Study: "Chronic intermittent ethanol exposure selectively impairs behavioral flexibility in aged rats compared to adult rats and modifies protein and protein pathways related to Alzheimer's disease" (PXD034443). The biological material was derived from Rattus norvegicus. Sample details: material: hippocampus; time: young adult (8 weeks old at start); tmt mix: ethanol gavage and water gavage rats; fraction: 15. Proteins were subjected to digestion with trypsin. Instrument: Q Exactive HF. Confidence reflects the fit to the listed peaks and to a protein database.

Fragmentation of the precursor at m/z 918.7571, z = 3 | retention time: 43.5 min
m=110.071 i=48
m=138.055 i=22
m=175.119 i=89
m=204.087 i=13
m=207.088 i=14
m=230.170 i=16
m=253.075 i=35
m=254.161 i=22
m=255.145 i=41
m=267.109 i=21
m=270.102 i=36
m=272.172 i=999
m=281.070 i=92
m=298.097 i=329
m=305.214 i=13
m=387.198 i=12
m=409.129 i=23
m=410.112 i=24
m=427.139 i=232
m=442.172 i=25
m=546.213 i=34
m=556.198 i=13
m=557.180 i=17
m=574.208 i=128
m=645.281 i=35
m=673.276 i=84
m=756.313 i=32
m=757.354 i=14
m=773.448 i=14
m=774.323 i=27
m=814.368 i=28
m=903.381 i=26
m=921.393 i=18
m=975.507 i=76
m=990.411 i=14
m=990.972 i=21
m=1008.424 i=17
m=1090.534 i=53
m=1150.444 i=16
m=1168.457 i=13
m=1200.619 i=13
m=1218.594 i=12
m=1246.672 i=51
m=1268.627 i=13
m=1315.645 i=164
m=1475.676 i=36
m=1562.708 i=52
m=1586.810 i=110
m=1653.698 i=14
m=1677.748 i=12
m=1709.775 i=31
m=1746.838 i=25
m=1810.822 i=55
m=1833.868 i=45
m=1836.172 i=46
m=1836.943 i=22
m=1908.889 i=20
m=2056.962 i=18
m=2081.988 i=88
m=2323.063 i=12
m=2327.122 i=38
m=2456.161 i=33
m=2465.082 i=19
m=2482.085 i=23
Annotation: y1 = 175.119, y2 = 272.172, y3 = 387.198, y7 = 757.354, y8 = 814.368, y9 = 1246.672, y13 = 1586.810, y14 = 1746.838, y15 = 1833.868, y16^2 = 990.972, y17 = 2081.988, b2 = 298.097, b3 = 427.139, b4 = 574.208, b5 = 673.276, b6 = 774.323, b7 = 921.393, b8 = 1008.424, b9 = 1168.457, y2-H2O = 254.161, y2-NH3 = 255.145, b3-H2O = 409.129, b4-H2O = 556.198, b6-H2O = 756.313, b7-H2O = 903.381, b8-H2O = 990.411, b9-H2O = 1150.444, b20-H2O = 2465.082, a2 = 270.102, a4 = 546.213, a5 = 645.281, HE internal = 267.109, PGADK(tmtpro) internal = 773.448, imm. H = 110.071, whole tag = 305.214
First choice: C(cam)HEFVTFSC(cam)PGADK(tmtpro)GPASDDPR
ID confidence: 99%
Next best: none
Modified residues: carbamidomethylation on C1, carbamidomethylation on C9 and a TMTpro tag on K14; Monoisotopic mass: 2753.2498 Da; Explained intensity: 73%; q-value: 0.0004; Protein match: Protein kinase C beta type (Prkcb, P68403); Residues: 78-99; Taxon: Rattus norvegicus; Observed mass: 2753.249 Da